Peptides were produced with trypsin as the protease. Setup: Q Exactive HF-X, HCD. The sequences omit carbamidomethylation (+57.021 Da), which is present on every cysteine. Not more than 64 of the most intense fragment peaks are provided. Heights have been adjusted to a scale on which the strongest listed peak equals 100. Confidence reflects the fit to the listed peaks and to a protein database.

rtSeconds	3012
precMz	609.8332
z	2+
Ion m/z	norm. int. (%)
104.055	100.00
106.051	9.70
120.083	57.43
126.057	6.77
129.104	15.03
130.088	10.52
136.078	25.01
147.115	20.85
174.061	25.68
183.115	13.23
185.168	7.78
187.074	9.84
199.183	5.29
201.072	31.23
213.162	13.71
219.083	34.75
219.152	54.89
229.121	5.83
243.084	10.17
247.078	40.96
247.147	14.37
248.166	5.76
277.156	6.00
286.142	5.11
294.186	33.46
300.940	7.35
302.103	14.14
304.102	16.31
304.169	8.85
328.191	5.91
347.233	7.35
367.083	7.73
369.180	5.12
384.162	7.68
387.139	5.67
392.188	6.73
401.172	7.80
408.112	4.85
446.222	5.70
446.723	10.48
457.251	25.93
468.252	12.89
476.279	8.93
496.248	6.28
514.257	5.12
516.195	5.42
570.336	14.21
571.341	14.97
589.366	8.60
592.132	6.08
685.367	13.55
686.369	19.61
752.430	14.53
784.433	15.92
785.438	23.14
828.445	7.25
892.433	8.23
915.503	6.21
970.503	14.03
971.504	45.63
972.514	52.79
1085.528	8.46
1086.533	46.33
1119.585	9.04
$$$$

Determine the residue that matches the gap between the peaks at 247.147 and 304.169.
The observed gap, 57.022, agrees with the residue mass of glycine (G), 57.021.

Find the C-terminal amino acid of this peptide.
It is lysine (K).

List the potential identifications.
1. VFGYYIEVTK	0.99

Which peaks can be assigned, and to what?
120.083 → Imm-F
219.152 → a2
972.514 → y8
971.504 → b8
136.078 → Imm-Y
147.115 → y1
129.104 → y1-18
752.430 → y6
247.147 → b2
130.088 → y1-17
1119.585 → y9
476.279 → y4
304.169 → b3
589.366 → y5
384.162 → int(GYY)
347.233 → y3
915.503 → y7
248.166 → y2